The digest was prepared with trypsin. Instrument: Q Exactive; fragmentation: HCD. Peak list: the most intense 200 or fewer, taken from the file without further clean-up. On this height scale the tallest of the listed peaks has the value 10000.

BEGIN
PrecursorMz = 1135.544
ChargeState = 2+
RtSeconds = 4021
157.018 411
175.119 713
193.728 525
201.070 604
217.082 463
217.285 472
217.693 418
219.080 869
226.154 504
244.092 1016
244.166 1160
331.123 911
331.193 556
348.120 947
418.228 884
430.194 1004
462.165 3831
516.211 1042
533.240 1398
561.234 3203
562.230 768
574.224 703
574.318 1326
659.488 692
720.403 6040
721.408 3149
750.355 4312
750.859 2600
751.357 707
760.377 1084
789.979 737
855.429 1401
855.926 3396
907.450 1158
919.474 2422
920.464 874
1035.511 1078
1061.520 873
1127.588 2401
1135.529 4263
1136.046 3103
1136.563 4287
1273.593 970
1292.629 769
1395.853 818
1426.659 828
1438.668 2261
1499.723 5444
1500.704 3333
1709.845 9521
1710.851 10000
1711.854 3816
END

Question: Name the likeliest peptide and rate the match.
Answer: MSENVPLPETHQFGEGVSSPK (99%)

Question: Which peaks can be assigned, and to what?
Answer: 201.070 b2-H2O+, 217.082 int(SE), 219.080 b2+, 226.154 y2-H2O+, 244.092 int(EN), 244.166 y2+, 331.123 int(SEN), 331.193 y3+, 348.120 b3+, 418.228 y4+, 430.194 int(SENV), 462.165 b4+, 533.240 a5+, 561.234 b5+, 574.318 y6+, 750.355 y14++, 750.859 y14++ iso1, 751.357 y14++ iso2, 760.377 y8+, 855.429 y16++, 907.450 y9+, 1035.511 y10+, 1061.520 y20-NH3++, 1273.593 y12+, 1499.723 y14+, 1709.845 y16+, 1710.851 y16+ iso1, 1711.854 y16+ iso2

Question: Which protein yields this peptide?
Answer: Neurosecretory protein VGF (Vgf, P20156), residues 238 to 258.

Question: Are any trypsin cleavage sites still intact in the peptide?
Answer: No missed sites.

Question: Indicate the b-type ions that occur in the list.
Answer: b2, b3, b4 and b5.